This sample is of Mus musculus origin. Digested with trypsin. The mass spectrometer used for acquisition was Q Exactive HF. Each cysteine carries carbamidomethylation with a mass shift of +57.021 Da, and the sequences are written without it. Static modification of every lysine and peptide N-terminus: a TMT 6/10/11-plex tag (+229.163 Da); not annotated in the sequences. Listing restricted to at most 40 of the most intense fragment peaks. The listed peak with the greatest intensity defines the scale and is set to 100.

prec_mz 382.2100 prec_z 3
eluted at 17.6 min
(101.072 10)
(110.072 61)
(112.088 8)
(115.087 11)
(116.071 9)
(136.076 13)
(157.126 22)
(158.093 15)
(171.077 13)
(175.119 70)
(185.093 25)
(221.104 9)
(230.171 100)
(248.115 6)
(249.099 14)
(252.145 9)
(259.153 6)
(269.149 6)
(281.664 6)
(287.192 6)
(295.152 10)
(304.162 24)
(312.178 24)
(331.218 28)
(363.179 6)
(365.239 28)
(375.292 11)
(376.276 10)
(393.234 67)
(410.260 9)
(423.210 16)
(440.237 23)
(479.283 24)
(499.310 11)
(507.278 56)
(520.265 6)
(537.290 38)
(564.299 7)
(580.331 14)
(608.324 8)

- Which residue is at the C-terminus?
  Arginine (R)

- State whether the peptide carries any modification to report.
  No, there is none to report.

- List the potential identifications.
  #1 YNTPQHR (99%)

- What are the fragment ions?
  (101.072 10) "imm Q"
(110.072 61) "imm H"
(112.088 8) "imm R-NH3"
(115.087 11) "?"
(116.071 9) "?"
(136.076 13) "imm Y"
(157.126 22) "?"
(158.093 15) "y1-NH3+"
(171.077 13) "?"
(175.119 70) "y1+"
(185.093 25) "?"
(221.104 9) "?"
(230.171 100) "tag ion"
(248.115 6) "?"
(249.099 14) "?"
(252.145 9) "?"
(259.153 6) "?"
(269.149 6) "y4++"
(281.664 6) "?"
(287.192 6) "?"
(295.152 10) "y2-NH3+"
(304.162 24) "?"
(312.178 24) "y2+"
(331.218 28) "?"
(363.179 6) "int PQH"
(365.239 28) "a1+"
(375.292 11) "?"
(376.276 10) "?"
(393.234 67) "b1+"
(410.260 9) "?"
(423.210 16) "y3-NH3+"
(440.237 23) "y3+"
(479.283 24) "a2+"
(499.310 11) "?"
(507.278 56) "b2+"
(520.265 6) "y4-NH3+"
(537.290 38) "y4+"
(564.299 7) "?"
(580.331 14) "a3+"
(608.324 8) "b3+"

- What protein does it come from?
  DnaJ homolog subfamily C member 28 (Dnajc28, Q8VCE1), residues 128 to 134.

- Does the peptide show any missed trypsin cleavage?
  No, none.

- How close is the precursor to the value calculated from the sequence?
  The expected m/z is 382.2069, making the error +8.2 ppm.

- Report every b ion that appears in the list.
  b1, b2 and b3.